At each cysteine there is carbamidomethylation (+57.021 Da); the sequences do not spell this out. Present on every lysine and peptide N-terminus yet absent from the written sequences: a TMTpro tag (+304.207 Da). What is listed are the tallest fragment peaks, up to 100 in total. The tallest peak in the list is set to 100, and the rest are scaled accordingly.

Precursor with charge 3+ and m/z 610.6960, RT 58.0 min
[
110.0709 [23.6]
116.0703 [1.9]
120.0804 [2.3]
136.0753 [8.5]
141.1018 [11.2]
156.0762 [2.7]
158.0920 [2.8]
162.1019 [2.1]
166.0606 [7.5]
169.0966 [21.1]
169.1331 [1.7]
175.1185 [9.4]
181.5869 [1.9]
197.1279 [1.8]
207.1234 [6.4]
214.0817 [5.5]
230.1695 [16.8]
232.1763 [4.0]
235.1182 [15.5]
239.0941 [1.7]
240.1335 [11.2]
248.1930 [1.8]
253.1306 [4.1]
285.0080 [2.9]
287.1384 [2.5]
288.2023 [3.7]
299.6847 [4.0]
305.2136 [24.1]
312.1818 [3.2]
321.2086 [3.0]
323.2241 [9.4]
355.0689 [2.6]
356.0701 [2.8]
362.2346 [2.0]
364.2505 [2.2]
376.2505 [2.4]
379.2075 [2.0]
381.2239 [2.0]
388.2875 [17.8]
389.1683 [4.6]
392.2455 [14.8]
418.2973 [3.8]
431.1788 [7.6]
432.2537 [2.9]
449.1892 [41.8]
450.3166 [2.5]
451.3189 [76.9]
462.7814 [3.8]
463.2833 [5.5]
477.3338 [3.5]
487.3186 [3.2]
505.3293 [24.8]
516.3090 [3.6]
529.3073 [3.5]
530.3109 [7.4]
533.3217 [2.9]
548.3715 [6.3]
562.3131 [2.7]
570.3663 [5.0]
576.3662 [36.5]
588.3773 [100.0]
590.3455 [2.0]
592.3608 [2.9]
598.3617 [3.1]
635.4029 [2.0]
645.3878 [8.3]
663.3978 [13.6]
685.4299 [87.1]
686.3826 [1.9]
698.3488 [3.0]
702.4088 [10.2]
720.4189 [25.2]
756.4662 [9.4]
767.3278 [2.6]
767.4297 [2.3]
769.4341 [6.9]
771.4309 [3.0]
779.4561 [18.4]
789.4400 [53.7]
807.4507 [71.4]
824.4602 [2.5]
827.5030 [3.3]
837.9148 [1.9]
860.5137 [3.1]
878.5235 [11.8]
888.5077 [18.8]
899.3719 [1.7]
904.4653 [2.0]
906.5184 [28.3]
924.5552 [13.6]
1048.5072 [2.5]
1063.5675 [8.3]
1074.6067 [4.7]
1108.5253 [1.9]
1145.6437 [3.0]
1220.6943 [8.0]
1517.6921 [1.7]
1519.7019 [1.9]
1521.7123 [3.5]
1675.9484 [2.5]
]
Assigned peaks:
110.0709 imm(H)
141.1018 internal-PA-CO
169.0966 internal-PA
169.1331 internal-VP-CO
197.1279 internal-VP
207.1234 internal-PH-CO
235.1182 internal-PH
240.1335 internal-PAA
305.2136 tag ion
364.2505 a1
392.2455 b1
451.3189 y1
462.7814 y6²⁺
477.3338 a2
487.3186 b2-H2O
505.3293 b2
548.3715 a3
570.3663 y2-H2O
576.3662 b3
588.3773 y2
635.4029 a4
645.3878 b4-H2O
663.3978 b4
685.4299 y3
702.4088 b5-H2O
720.4189 b5
756.4662 y4
779.4561 a6
789.4400 b6-H2O
807.4507 b6
827.5030 y5
878.5235 a7
888.5077 b7-H2O
906.5184 b7
924.5552 y6
1074.6067 b9
1145.6437 b10
Likeliest peptide: SLASGSVPAAPHK (0.99)
Formula: C69[13C]14H138N18[15N]4O23 | Calculated mass: 1829.0656 Da | Precursor error: +0.3 ppm | Intensity explained: 73% | Bonds covered: 12 of 12 | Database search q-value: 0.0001 | Observed mass: 1829.066 Da

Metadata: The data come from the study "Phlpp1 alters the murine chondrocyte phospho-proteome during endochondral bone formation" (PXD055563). organism=Mus musculus. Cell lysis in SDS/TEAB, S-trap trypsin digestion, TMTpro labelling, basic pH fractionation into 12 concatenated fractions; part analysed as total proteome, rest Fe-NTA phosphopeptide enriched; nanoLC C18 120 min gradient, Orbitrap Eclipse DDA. The sample: material: chondrocytes; extract: total protein (unenriched); fraction: 11. The sample was digested using trypsin.